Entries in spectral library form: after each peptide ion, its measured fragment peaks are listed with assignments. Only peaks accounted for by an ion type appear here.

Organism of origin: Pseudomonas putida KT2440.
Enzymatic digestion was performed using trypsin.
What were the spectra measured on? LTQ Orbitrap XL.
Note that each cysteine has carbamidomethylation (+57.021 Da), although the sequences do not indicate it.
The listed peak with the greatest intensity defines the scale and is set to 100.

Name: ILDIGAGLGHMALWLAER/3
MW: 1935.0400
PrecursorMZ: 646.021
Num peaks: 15
175.12 18 y1
199.18 100 a2
227.17 25 b2
342.20 52 b3
674.36 11 y5
677.36 11 y12^2+
741.38 53 y14^2+
787.45 5 y6
797.93 20 y15^2+
855.44 64 y16^2+
858.48 29 y7
911.98 17 y17^2+
989.52 31 y8
1126.58 10 y9
1183.60 35 y10
Conf.: secure

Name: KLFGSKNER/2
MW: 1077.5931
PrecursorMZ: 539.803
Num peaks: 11
84.08 100 immonium K-17
86.10 3 immonium L/I
101.11 12 a1
175.12 25 y1
242.19 7 b2
419.21 44 y7^2+
475.75 30 y8^2+
530.79 19 precursor-18^2+
690.35 39 y6
837.42 86 y7
950.50 34 y8
Conf.: secure

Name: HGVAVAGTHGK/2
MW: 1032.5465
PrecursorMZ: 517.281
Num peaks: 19
84.08 12 immonium K-17
110.07 100 immonium H
129.10 20 y1-18
195.09 51 b2
204.13 13 y2
276.15 8 b3-18
294.16 19 b3
341.19 9 y3
365.19 8 b4
415.72 5 b9^2+
444.23 2 b10^2+
464.26 2 b5
499.27 5 y5
508.28 16 precursor-18^2+
570.30 5 y6
669.37 2 y7
740.41 20 y8
839.47 12 y9
896.50 28 y10
Conf.: secure